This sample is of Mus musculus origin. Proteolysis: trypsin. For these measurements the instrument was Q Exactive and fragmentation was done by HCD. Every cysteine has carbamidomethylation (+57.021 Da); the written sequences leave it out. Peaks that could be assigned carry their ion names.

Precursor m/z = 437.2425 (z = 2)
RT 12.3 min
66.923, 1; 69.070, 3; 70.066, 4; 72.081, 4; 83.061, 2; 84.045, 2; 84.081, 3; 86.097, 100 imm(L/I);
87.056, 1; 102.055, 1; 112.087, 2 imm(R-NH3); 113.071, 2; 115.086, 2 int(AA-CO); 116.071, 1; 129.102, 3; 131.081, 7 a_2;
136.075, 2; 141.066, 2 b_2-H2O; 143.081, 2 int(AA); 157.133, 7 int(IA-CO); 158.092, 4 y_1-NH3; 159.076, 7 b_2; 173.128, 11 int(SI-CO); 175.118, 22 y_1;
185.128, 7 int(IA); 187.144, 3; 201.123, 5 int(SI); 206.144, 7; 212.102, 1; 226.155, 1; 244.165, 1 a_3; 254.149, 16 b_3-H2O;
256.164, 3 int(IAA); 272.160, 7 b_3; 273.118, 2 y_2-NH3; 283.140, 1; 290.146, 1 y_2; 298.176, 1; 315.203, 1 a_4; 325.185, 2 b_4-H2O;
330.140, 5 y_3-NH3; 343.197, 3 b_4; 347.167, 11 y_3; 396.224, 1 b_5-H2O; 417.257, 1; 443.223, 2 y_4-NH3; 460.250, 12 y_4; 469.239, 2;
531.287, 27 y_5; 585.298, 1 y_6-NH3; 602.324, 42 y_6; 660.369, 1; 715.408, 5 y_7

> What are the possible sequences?
ASIAAIGDR
Probability: 99%

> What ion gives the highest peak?
Identity of m/z 86.097: imm(L/I) - the immonium ion of leucine or isoleucine.